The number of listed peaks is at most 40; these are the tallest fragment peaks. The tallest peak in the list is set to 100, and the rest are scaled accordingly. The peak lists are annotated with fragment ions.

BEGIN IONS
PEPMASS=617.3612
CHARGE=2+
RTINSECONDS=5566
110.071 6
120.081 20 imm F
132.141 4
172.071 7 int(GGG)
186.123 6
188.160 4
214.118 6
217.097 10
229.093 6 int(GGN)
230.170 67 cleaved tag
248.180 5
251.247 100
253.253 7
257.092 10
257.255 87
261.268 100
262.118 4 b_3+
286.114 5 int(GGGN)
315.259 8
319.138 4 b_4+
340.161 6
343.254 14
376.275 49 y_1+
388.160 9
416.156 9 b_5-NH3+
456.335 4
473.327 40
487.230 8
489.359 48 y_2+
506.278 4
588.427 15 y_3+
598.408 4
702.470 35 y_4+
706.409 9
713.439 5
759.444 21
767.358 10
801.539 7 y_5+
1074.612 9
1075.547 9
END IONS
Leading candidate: FGGGNVNVLK(tmt), probability 99%
Calculated mass: 1232.7080 Da; Bonds covered: 7 of 9; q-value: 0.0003; From protein: Trifunctional enzyme subunit alpha, mitochondrial (MGAL_10B033388, A0A8B6CMG1); Stretches of unproven order: F1-G3

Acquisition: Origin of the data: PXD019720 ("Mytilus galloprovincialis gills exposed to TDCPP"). The sample was obtained from Mytilus galloprovincialis. Recorded for this sample: run type: fraction series; material: gills; mixed conditions: control, solvent control (acetone) and TDCPP 10 µg/L at 7 and 28 days; extract: high pH reversed-phase peptide fraction; fraction: fraction 5. Protease for the digest: trypsin. The instrument was LTQ Orbitrap Elite.